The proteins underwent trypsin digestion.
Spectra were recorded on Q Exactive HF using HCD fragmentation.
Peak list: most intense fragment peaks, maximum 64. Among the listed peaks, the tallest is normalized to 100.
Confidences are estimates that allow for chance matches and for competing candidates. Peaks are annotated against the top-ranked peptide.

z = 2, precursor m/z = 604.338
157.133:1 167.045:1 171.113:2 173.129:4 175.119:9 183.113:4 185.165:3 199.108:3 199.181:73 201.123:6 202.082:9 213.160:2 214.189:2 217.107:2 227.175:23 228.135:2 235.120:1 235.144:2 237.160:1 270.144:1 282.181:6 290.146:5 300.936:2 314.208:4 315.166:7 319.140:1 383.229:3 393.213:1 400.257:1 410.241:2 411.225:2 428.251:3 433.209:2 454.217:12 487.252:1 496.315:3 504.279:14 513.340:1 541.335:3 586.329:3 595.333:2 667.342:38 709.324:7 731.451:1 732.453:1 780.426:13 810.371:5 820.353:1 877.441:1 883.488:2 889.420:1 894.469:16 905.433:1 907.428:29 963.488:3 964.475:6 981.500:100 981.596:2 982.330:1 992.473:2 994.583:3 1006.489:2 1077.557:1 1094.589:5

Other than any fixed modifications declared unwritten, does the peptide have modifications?
Yes. What should be reported: hydroxyisobutyrylation on K7.

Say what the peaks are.
175.119 (y1), 290.146 (y2), 504.279 (y3), 667.342 (y4), 780.426 (y5), 894.469 (y6), 981.500 (y7), 1094.589 (y8), 227.175 (b2), 314.208 (b3), 428.251 (b4), 541.335 (b5), 487.252 (y3-NH3), 877.441 (y6-NH3), 963.488 (y7-H2O), 964.475 (y7-NH3), 1077.557 (y8-NH3), 410.241 (b4-H2O), 411.225 (b4-NH3), 199.181 (a2), 400.257 (a4), 513.340 (a5), 595.333 (p-H2O 2+), 173.129 (internal IS-CO), 183.113 (internal IS-H2O), 201.123 (internal IS), 202.082 (internal SN), 228.135 (internal NL), 315.166 (internal ISN)

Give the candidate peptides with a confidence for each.
1. LISNLYK[hydroxyisobutyryl]DR (prob. 90%)

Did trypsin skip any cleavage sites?
No missed sites.

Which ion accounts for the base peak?
m/z 981.500, ion y7, the last 7 residues (SNLYKDR), charge 1+.

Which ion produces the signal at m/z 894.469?
For m/z 894.469, the assignment is y6: the last 6 residues (NLYKDR), charge 1+.